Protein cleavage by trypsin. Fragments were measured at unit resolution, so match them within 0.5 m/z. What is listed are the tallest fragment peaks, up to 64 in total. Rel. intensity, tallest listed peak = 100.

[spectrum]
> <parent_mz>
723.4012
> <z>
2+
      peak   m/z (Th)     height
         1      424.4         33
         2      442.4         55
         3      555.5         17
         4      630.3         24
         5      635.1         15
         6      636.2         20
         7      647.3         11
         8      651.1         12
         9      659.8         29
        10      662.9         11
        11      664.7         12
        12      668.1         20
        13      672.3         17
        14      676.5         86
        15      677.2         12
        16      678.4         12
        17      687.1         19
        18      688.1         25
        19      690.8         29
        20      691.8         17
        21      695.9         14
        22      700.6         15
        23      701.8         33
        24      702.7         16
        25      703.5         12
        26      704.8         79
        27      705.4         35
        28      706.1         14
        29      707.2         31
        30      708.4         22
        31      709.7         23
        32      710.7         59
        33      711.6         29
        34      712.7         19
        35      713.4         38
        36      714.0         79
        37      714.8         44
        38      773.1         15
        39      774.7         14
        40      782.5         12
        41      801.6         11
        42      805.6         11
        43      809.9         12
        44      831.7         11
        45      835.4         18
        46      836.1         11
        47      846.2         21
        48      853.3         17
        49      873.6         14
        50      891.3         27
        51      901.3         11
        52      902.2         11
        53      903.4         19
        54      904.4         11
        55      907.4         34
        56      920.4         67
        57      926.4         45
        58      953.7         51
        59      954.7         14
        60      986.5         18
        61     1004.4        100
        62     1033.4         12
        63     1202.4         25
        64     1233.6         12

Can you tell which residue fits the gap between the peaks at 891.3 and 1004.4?
Gap: 113.1 | Match: leucine or isoleucine (L/I) | Residue mass: 113.1

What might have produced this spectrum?
LVEALDSYIPTPK
Confidence: almost certain
Next best: -

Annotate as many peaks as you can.
442.4: y4
920.4: y8
1033.4: y9
1233.6: y11
891.3: b8
1004.4: b9
1202.4: b11
714.0: p-H2O^2

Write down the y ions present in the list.
y4, y8, y9 and y11.